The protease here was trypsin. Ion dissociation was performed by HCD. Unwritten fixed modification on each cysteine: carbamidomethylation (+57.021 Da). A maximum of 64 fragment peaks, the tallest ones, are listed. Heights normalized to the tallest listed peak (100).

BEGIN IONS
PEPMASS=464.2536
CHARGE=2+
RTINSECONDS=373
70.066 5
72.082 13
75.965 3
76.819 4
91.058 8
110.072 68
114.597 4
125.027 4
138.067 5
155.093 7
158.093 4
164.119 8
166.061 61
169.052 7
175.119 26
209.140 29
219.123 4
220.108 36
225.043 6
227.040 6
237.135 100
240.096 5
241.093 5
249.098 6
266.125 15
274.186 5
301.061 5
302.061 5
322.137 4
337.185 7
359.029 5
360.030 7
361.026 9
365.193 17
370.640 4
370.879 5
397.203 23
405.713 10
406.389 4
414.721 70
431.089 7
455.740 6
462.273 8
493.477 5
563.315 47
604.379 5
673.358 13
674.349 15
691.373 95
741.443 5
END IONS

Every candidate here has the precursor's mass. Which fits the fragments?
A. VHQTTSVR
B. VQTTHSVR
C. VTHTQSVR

A, VHQTTSVR. How many b and y ions match? 7 for A, 3 for B and 3 for C.

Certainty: 99%
Peak assignments:
175.12,y1
274.19,y2
563.32,y5
691.37,y6
414.72,y7(2+)
237.14,b2
365.19,b3
158.09,y1-17
673.36,y6-18
674.35,y6-17
337.19,y6-18(2+)
405.71,y7-18(2+)
219.12,b2-18
209.14,a2
455.74,prec-17(2+)
266.13,int HQ
72.08,immonium V
110.07,immonium H